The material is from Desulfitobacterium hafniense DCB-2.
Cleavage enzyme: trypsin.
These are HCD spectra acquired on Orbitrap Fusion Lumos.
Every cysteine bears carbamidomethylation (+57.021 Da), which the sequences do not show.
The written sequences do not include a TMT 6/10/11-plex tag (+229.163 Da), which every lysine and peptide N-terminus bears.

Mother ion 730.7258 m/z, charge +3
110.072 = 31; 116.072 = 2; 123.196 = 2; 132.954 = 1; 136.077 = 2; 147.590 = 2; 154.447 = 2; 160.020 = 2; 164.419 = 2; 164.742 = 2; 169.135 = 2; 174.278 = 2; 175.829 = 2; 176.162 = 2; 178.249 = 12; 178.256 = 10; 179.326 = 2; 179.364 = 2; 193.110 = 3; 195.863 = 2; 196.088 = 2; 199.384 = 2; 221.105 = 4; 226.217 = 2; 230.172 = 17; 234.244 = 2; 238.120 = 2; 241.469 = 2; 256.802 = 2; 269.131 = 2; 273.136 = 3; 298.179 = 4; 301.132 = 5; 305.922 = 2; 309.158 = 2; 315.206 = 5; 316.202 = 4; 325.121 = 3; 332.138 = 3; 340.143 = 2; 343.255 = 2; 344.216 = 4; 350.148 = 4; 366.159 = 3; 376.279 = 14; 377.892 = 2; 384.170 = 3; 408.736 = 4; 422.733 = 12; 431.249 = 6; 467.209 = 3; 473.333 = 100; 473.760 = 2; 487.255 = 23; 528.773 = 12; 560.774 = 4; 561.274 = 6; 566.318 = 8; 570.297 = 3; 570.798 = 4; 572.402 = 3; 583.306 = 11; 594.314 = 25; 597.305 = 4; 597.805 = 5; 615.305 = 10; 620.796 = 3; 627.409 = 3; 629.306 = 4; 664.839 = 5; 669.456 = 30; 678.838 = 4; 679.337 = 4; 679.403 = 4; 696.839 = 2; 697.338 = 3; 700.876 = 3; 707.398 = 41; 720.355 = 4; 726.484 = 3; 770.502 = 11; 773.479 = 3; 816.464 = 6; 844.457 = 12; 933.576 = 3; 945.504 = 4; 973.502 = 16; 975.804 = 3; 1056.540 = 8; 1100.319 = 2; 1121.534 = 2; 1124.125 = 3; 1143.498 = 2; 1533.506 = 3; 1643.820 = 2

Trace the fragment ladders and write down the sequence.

For the precursor at m/z 730.7258 in charge state 3+, the neutral mass is 2189.156 Da.

With water plus a proton (19.018) as the starting point, the y ladder from the C-terminus reads:
y1 376.279: +357.261 = K(+229.16)
y2 473.333: +97.054 = P
y3 572.402: +99.069 = V
y4 669.456: +97.054 = P
y5 770.502: +101.046 = T
y6 933.576: +163.074 = Y
Step from the final y ion to the whole peptide (MH+): 1256.59 = an unresolved gap

b series (read from the N-terminus; start 1.007, a proton):
b1 344.216: +343.209 = N with the terminal +229.16
b2 431.249: +87.033 = S
b3 594.314: +163.065 = Y
b4 707.398: +113.084 = L/I
b5 844.457: +137.059 = H
b6 973.502: +129.045 = E

Across the two ladders, b 973.502 to the complement of y 933.576: 284.09 = a gap that could be H + M(+15.99)

Result: NSYLHE{284.09}YTPVPK, incomplete where a mass is shown. L is written for L/I.

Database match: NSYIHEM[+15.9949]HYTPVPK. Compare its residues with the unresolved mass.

284.09: M[+15.9949]H, 284.094 by calculation
The whole peptide comes to 2189.135 Da, against 2189.156 measured.

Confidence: 0.99
Annotated peaks: {"H immonium": 110.07, "Y immonium": 136.08, "tag ion": 230.17, "internal-HY-CO": 273.14, "internal-TPV": 298.18, "internal-HY": 301.13, "b1+": 344.22, "y1+": 376.28, "b5++": 422.73, "b2+": 431.25, "y2+": 473.33, "b6++": 487.26, "b7++": 560.77, "b7++ isotope": 561.27, "a3+": 566.32, "y3+": 572.40, "b3+": 594.31, "b8-NH3++": 620.80, "b8++": 629.31, "y4+": 669.46, "a4+": 679.40, "b4+": 707.40, "y5+": 770.50, "a5+": 816.46, "b5+": 844.46, "y6+": 933.58, "a6+": 945.50, "b6+": 973.50, "b7-CH4SO+": 1056.54}